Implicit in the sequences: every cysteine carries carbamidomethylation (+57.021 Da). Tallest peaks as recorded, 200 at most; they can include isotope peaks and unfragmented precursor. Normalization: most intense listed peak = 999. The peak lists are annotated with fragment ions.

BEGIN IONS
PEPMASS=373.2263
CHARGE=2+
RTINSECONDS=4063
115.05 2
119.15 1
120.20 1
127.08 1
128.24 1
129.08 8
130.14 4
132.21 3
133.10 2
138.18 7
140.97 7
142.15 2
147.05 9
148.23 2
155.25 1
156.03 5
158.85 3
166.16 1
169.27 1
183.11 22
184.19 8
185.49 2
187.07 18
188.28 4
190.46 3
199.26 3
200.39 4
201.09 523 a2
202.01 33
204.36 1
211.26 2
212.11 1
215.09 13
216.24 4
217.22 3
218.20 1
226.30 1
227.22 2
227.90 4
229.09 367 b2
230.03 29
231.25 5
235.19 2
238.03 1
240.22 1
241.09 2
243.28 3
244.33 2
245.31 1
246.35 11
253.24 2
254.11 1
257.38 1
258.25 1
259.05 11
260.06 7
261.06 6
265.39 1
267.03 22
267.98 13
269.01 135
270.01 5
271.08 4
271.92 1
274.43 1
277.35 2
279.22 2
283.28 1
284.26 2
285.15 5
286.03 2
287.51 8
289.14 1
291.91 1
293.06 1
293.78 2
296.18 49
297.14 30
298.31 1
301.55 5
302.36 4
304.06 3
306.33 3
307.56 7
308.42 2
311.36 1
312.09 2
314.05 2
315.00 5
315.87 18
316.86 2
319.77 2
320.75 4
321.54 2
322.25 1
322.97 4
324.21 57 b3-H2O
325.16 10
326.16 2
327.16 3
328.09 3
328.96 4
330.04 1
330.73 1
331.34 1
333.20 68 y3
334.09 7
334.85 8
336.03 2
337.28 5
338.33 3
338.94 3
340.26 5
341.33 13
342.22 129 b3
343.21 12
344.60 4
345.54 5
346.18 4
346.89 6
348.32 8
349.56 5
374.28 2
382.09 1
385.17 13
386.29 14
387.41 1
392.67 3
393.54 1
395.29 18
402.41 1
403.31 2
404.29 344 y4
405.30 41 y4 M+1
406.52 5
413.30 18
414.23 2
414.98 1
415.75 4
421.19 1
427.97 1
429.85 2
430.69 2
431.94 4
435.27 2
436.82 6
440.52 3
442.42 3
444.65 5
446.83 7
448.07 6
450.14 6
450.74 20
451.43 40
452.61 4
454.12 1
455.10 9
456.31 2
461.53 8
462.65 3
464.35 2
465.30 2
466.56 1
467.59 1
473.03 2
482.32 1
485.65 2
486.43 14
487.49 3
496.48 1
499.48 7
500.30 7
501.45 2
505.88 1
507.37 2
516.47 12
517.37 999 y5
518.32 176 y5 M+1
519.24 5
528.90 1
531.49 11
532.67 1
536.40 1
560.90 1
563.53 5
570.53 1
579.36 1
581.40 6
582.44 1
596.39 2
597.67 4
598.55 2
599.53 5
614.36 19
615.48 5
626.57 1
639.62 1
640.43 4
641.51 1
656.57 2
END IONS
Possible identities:
* DLLASVK (prob. 99%)
Mods: none | Calculated monoisotopic mass: 744.4382 Da | Error: -0.1 ppm | Backbone bonds with an ion: 3 of 6 | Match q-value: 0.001 | From protein: Probable anthranilate synthase component 1 (trp3, O94582) | Location: 314-320 | Protein's organism: Schizosaccharomyces pombe

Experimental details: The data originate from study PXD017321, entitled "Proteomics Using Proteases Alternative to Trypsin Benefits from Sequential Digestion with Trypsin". The sample analysed here came from Schizosaccharomyces pombe OY26. Sample conditions: strain: oy26; material: whole cell lysate; extract: in-gel digest with AspN. Peptides were produced with Asp-N as the protease. Data were collected with CID fragmentation on LTQ Orbitrap Elite. Expect fragment mass errors of up to 0.5 m/z.